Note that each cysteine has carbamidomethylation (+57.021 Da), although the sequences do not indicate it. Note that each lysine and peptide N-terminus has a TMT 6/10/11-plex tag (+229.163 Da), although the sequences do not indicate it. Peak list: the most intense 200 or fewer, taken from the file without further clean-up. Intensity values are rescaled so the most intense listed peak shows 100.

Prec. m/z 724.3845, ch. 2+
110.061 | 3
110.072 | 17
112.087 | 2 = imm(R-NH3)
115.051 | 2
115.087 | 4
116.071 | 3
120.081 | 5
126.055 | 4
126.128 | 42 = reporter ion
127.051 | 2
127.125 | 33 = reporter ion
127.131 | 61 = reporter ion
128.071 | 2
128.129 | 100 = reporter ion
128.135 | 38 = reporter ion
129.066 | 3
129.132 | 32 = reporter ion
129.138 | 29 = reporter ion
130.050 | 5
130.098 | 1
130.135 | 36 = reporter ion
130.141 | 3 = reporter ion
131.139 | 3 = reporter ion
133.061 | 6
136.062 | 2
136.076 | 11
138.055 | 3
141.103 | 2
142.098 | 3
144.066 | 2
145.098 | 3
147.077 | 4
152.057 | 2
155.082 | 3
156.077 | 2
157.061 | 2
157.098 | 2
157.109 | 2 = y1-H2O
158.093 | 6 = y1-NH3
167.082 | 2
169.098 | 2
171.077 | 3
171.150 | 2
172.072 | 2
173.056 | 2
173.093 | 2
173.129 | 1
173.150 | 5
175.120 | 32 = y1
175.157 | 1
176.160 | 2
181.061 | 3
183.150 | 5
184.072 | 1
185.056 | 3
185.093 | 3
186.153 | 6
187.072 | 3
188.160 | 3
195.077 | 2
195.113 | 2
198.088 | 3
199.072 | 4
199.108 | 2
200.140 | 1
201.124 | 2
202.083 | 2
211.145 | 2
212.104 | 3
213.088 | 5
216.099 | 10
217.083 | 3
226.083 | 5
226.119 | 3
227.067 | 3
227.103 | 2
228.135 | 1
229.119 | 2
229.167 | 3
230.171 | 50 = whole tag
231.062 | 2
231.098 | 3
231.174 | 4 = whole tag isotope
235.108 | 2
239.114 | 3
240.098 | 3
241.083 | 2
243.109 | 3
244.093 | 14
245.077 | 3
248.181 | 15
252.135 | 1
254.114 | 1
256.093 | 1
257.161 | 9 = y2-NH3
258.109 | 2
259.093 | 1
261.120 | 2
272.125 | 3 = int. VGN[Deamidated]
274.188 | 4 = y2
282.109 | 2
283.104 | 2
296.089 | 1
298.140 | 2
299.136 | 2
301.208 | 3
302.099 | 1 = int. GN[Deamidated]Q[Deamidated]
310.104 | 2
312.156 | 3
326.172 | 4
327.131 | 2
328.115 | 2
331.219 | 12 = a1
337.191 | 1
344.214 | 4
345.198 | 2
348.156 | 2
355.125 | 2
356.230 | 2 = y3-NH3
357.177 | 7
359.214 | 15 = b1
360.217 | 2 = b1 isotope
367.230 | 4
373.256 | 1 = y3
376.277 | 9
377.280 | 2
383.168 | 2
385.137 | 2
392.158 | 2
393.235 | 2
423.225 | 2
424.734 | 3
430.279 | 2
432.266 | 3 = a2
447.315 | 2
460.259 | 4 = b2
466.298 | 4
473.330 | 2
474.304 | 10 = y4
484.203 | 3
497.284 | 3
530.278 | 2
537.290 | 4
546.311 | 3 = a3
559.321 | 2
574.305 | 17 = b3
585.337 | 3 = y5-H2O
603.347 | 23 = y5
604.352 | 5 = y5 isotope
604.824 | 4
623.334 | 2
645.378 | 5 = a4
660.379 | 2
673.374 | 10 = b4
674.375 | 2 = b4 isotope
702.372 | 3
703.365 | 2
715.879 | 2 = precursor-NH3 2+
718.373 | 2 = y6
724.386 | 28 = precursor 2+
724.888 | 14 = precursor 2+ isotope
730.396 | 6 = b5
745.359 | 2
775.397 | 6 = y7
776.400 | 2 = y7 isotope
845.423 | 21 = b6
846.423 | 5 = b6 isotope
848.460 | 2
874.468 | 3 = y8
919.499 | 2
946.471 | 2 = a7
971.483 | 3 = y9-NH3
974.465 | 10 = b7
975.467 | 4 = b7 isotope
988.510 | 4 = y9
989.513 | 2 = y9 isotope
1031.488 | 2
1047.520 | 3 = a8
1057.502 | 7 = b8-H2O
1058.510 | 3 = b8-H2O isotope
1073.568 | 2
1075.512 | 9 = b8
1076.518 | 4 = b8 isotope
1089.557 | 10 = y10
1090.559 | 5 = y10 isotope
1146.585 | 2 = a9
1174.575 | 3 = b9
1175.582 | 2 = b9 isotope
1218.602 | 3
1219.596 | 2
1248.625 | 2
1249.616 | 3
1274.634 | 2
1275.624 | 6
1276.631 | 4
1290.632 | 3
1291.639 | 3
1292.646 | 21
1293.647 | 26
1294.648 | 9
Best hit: ETNVGN[Deamidated]Q[Deamidated]TVVR - 99%
PTMs: deamidation on N6 and deamidation on Q7; Error: +1.9 ppm; Intensity explained: 62%; Cleavages seen: 10 of 10; Protein match: N-acetyllactosaminide beta-1,3-N-acetylglucosaminyltransferase 2 (B3GNT2, Q9Z222); Protein positions: 168-178; Protein's organism: Mus musculus; Neutral mass: 1446.754 Da

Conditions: Source organism: Mus musculus. Conditions of this sample: strain: C57BL/6J; material: pancreatic islets.